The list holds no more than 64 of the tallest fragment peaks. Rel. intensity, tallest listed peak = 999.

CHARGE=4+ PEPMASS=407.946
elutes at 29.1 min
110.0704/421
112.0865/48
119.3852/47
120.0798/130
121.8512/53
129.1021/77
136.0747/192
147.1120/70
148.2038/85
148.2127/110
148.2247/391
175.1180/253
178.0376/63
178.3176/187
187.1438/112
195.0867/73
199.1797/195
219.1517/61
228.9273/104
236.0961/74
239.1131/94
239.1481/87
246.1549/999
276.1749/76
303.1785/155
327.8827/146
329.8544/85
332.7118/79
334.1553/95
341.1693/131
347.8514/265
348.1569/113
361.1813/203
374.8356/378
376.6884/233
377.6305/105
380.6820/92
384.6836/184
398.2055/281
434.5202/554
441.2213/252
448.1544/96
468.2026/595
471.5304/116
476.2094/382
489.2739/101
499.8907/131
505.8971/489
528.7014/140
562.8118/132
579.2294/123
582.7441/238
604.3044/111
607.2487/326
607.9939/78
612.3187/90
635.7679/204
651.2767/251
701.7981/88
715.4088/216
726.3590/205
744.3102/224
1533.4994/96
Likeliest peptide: ILTHIRC[+47.9847]HMDDAR
Confidence in the match: 0.90
Elemental formula: C65H109N23O22S2
Calculated monoisotopic mass: 1627.7559 Da
Explained intensity: 46%
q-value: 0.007
Order not shown by the fragments: I5-R6
Marked peaks: {"imm. H": 110.0704, "imm. R-NH3": 112.0865, "y1": 175.1180, "a2": 199.1797, "int(TH)": 239.1131, "y2": 246.1549, "y3": 361.1813, "y10³⁺": 434.5202, "y7²⁺": 448.1544, "y11³⁺": 468.2026, "y4": 476.2094, "y12³⁺": 505.8971, "y9²⁺": 582.7441, "y5": 607.2487, "y10²⁺": 651.2767, "y11²⁺": 701.7981, "y6": 744.3102}

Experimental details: Species in the dataset: Yarrowia lipolytica and Rhodotorula toruloides. The sample: strain: IFO0880; material: cells; method: label-free data-dependent acquisition, Orbitrap Fusion Lumos. Cleaved with trypsin. Frag. method: HCD.